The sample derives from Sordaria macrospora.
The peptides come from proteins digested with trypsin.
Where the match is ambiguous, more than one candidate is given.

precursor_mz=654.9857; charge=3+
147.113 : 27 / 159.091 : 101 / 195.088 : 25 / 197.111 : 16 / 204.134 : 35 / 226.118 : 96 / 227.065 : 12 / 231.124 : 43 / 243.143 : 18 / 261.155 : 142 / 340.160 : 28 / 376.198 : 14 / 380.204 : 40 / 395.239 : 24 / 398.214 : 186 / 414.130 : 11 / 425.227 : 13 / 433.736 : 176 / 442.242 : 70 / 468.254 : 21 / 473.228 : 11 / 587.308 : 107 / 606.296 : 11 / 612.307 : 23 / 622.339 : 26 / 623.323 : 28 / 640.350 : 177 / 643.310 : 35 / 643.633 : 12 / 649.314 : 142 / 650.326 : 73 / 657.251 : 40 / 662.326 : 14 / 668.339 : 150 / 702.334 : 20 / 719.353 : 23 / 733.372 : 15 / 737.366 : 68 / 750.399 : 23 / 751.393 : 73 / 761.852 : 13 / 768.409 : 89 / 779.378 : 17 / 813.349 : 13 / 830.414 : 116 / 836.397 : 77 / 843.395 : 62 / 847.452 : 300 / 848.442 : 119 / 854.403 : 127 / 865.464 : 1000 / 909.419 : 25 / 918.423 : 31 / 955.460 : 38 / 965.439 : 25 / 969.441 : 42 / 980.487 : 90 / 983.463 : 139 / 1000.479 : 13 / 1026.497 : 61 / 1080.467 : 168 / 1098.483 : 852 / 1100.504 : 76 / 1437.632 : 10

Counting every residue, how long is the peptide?
Length: 17 residues.

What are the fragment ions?
147.11: y1 +K; 204.13: y2 +G; 261.16: y3 +G; 398.21: y4 +H; 640.35: y6 +NK; 768.41: y7 +Q; 865.46: y8 +P; 980.49: y9 +D; 442.24: b4; 668.34: b6 +PE; 983.46: b8 +WE; 1098.48: b9 +D; 1437.63: b12 +PQN; 243.14: y3-H2O; 380.20: y4-H2O; 623.32: y6-NH3; 376.20: y7-NH3^2; 848.44: y8-NH3; 650.33: b6-H2O; 836.40: b7-H2O; 965.44: b8-H2O; 1080.47: b9-H2O; 843.40: b14-NH3^2; 955.46: a8; 649.31: precursor-NH3^3; 195.09: int. HG; 226.12: int. PQ; 340.16: int. PQN; 468.25: int. PQNK; 657.25: int. PEWED; 159.09: immonium W

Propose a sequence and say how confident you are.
{"EGVRPEWEDPQNKHGGK": "99%"}

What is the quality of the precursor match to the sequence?
+0.4 ppm, based on a calculated m/z of 654.9854.

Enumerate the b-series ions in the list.
b4, b6, b8, b9 and b12.